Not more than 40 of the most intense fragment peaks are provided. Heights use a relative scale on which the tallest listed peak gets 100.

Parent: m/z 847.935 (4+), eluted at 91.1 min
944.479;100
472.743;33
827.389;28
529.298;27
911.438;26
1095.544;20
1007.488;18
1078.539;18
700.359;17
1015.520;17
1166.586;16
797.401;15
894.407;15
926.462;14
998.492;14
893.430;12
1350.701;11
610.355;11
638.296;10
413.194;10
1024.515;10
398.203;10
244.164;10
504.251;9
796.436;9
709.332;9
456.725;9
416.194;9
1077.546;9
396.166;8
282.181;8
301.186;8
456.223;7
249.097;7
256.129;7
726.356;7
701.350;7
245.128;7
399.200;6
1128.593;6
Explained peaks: 244.164 -> y2 +PK, 529.298 -> y5 +PTS, 700.359 -> y7 +GN, 944.479 -> y9 +PF, 472.743 -> y9++, 1015.520 -> y10 +A, 1128.593 -> y11 +L, 413.194 -> b3 +QHF, 726.356 -> b6 +LEA, 797.401 -> b7 +A, 399.200 -> b7++, 911.438 -> b8 +N, 456.223 -> b8++, 1024.515 -> b9 +L, 1095.544 -> b10 +A, 926.462 -> y9-H2O, 998.492 -> y10-NH3, 249.097 -> b2-NH3, 396.166 -> b3-NH3, 638.296 -> b5-NH3, 709.332 -> b6-NH3, 893.430 -> b8-H2O, 894.407 -> b8-NH3, 1007.488 -> b9-NH3, 504.251 -> b9-NH3++, 1077.546 -> b10-H2O, 1078.539 -> b10-NH3, 245.128 -> int PF, 256.129 -> int SPA, 282.181 -> int LAP, 398.203 -> int PGDK, 416.194 -> int PFGN, 610.355 -> int PGDKVI
Top hit: QHFLEAANLAPGDKVIWDSPALAPFGNPTSPK 90%
Mods: none; Chemical formula: C156H234N40O45; Matched intensity: 85%; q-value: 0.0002; Precursor neutral mass: 3387.711 Da; Residues the ladder does not order: Q1-F3, L4-A6, P11-A21, P24-F25, G26-N27, P28-S30, P31-K32

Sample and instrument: Sample source (organism): Nitrospira moscoviensis. For digestion, trypsin was used. Tandem mass spectra were obtained on Q Exactive.